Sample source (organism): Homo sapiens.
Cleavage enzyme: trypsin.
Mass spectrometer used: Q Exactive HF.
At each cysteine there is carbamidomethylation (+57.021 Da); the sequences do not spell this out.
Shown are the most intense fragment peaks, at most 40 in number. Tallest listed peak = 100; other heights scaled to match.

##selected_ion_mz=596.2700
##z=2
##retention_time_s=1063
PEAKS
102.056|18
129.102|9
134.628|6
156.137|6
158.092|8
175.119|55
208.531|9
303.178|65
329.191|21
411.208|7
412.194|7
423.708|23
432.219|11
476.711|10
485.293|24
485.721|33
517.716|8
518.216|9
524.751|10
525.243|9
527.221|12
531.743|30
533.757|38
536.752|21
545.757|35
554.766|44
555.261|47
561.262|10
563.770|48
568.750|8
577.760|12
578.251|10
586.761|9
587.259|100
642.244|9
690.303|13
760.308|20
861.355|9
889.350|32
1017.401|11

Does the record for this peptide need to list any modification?
The answer is no.

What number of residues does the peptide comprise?
A total of 9 residues.

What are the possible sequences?
ESEREEEQR
P(correct): 90%
Alternatives: none

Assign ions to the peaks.
102.056	a1
158.092	y1-NH3
175.119	y1
303.178	y2
423.708	y6++
432.219	y3
531.743	y8++
561.262	y4
587.259	prec-H2O++
690.303	y5
760.308	b6
861.355	a7
889.350	b7
1017.401	b8